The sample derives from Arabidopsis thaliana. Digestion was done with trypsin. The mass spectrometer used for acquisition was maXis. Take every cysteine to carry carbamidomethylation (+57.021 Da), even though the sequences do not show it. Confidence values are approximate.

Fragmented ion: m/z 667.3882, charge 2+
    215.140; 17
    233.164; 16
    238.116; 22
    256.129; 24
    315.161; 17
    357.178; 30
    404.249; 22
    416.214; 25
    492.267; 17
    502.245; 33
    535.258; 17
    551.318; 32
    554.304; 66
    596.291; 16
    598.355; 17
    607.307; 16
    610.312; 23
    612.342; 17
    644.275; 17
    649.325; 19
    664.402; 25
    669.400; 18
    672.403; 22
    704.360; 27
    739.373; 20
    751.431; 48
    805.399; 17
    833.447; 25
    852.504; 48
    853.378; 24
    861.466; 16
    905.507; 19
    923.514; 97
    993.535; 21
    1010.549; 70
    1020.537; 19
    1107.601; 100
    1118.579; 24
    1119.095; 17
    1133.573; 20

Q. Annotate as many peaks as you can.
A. 1107.601 -> y11 | 923.514 -> y9 | 1010.549 -> y10 | 554.304 -> y11++ | 751.431 -> y7 | 551.318 -> y5 | 357.178 -> int(PSAT) | 664.402 -> y6 | 256.129 -> int(PSA) | 404.249 -> y4 | 238.116 -> int(PSA-H2O) | 905.507 -> y9-H2O

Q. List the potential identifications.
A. LIPSATSLFSVAK
Assignment confidence: 99%